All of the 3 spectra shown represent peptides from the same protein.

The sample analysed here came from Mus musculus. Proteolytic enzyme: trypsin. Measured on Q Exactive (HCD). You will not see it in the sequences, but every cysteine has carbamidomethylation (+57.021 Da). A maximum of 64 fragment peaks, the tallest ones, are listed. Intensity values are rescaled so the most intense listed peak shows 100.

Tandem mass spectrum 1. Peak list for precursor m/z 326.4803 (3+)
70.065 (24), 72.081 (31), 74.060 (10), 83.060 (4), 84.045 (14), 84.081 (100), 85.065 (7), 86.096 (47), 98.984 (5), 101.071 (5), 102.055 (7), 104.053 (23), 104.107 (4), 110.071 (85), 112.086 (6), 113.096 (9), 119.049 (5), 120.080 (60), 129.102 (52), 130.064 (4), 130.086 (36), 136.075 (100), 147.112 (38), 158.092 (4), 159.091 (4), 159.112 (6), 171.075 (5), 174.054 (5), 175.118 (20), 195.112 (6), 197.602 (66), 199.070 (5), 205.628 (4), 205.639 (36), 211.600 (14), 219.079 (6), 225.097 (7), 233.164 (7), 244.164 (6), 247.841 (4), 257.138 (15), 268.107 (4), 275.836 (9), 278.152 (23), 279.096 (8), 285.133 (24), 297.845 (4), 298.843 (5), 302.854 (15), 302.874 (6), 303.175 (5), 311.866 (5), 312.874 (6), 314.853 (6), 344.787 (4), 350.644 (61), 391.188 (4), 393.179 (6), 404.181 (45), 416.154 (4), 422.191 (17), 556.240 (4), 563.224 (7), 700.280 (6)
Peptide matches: {"HFHYDMK": "firm, 98%"}
Annotation:
147.11	y1
74.06	y1 2+
278.15	y2
393.18	y3
556.24	y4
285.13	b2
422.19	b3
211.60	b3 2+
700.28	b5
350.64	b5 2+
129.10	y1-H2O
130.09	y1-NH3
404.18	b3-H2O
257.14	a2
279.10	internal-YD
416.15	internal-HYD
563.22	internal-FHYD
84.08	imm. K-NH3
104.05	imm. M
110.07	imm. H
120.08	imm. F
136.08	imm. Y

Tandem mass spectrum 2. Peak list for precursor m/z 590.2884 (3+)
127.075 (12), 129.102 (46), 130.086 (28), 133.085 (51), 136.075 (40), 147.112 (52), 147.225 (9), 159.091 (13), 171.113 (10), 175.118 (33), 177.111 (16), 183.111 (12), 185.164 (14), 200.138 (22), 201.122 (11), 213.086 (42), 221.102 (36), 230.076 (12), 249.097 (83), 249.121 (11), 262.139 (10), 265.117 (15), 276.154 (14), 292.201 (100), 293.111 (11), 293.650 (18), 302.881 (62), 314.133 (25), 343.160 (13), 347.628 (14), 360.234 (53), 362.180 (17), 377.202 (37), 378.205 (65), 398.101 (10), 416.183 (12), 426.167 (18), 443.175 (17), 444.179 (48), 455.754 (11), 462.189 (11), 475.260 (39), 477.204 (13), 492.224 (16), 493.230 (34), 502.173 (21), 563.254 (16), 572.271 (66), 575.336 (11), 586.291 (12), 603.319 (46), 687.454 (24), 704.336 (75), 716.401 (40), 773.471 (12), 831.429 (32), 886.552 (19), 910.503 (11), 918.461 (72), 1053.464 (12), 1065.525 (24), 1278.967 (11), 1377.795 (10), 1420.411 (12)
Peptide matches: {"[-17.0265]-QHIDNLFSDLQDGKR": "firm, 99%"}
Annotation:
175.12	y1
360.23	y3
475.26	y4
603.32	y5
716.40	y6
831.43	y7
918.46	y8
1065.53	y9
249.10	b2
362.18	b3
477.20	b4
704.34	b6
1053.46	b9
586.29	y5-NH3
293.65	y5-NH3 2+
221.10	a2
343.16	internal-IDN

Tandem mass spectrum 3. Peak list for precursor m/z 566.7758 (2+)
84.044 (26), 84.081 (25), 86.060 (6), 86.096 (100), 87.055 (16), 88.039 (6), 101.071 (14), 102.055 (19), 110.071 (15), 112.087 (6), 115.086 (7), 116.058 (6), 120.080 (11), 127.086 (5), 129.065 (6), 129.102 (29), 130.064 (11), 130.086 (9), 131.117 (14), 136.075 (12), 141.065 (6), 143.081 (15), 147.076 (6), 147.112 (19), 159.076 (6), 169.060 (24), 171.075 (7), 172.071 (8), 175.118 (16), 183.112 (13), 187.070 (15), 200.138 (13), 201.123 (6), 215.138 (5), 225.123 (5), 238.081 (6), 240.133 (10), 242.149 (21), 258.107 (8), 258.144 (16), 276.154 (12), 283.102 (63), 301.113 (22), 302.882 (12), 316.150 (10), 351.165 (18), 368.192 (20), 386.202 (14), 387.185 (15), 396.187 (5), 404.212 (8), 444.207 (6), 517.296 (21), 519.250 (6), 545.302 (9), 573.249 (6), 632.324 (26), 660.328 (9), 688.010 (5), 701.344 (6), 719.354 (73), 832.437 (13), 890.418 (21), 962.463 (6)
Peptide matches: {"EGNISDLQEK": "firm, 99%"}
Annotation:
147.11	y1
276.15	y2
404.21	y3
517.30	y4
632.32	y5
719.35	y6
832.44	y7
187.07	b2
301.11	b3
129.10	y1-H2O
130.09	y1-NH3
258.14	y2-H2O
386.20	y3-H2O
387.19	y3-NH3
701.34	y6-H2O
169.06	b2-H2O
283.10	b3-H2O
396.19	b4-H2O
102.06	a1
159.08	a2
172.07	internal-GN
183.11	internal-IS-H2O
201.12	internal-IS
242.15	internal-LQ
258.11	internal-QE
316.15	internal-ISD
444.21	internal-SDLQ
84.04	imm. E-H2O
84.08	imm. K-NH3
86.10	imm. L/I
87.06	imm. N
88.04	imm. D
101.07	imm. Q

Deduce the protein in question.
Dystrophin (Dmd, P11531).